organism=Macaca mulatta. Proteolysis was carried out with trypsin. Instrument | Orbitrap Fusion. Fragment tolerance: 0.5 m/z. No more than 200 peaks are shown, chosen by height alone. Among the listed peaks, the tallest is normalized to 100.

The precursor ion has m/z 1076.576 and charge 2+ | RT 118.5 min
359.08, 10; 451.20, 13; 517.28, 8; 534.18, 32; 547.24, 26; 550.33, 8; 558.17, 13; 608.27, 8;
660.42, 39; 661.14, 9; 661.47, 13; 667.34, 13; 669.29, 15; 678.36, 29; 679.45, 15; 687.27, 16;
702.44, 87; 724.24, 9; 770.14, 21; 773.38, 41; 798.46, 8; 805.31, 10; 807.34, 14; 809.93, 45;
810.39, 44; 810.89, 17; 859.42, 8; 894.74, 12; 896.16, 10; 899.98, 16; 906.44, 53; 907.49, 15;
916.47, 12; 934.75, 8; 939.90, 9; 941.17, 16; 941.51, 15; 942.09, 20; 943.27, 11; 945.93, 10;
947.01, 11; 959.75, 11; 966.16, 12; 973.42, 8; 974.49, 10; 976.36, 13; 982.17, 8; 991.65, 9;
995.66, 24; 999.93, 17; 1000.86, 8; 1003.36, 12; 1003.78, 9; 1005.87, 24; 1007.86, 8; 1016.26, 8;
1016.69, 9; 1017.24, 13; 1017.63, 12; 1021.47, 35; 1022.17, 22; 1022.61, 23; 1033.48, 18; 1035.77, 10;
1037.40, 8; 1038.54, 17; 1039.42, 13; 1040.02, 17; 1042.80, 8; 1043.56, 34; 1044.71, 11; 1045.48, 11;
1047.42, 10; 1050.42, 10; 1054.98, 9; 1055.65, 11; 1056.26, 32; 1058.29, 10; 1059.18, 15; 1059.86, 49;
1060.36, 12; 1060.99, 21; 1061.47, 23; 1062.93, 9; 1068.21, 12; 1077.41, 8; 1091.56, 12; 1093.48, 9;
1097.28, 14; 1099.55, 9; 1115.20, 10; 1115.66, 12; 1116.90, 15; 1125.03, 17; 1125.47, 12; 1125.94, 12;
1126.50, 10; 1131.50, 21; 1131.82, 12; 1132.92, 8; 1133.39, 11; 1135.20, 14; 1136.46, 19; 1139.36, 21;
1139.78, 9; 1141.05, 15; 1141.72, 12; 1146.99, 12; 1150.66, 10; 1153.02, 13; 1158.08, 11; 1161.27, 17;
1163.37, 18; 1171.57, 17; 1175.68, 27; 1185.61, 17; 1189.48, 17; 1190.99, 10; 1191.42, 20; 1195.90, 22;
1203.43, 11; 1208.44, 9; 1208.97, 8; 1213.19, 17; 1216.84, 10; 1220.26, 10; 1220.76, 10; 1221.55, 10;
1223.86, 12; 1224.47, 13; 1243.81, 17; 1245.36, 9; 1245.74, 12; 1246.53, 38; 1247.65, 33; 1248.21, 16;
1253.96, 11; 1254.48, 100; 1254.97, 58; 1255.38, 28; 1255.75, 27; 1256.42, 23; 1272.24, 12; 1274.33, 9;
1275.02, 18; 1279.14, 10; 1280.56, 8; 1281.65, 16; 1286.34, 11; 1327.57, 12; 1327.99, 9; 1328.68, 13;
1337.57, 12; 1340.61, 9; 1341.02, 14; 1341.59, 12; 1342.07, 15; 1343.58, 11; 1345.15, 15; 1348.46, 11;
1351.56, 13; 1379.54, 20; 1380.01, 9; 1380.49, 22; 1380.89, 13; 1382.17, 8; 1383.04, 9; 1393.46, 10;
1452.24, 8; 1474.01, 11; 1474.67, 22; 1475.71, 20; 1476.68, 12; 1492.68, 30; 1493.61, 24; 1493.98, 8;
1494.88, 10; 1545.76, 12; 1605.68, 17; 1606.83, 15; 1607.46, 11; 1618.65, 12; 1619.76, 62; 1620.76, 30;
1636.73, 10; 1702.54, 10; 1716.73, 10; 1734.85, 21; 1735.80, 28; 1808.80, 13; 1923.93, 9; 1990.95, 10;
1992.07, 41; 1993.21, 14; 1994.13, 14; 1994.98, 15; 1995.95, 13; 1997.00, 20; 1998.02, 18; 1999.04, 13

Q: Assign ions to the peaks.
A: 547.24 b2, 660.42 b3, 678.36 y6, 679.45 y6+i, 773.38 b4, 807.34 y7, 906.44 y8, 907.49 y8+i, 1021.47 y9, 1131.50 b7, 1136.46 y10, 1246.53 b8, 1247.65 b8+i, 1328.68 b9-NH3, 1379.54 y12, 1474.67 b10, 1475.71 b10+i, 1492.68 y13, 1493.61 y13+i, 1545.76 b11, 1605.68 y14, 1606.83 y14+i, 1734.85 y15, 1735.80 y15+i

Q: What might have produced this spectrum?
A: [TMTpro]-LEIINEDDVEAYVGLR
How sure: 99%
Not ruled out: none in contention

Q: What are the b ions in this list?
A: b2, b3, b4, b7, b8, b10 and b11.

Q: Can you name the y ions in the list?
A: y6, y7, y8, y9, y10, y12, y13, y14 and y15.

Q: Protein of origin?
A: Tyrosine-protein kinase receptor (NTRK2, F7DGW1), residues 79 to 94.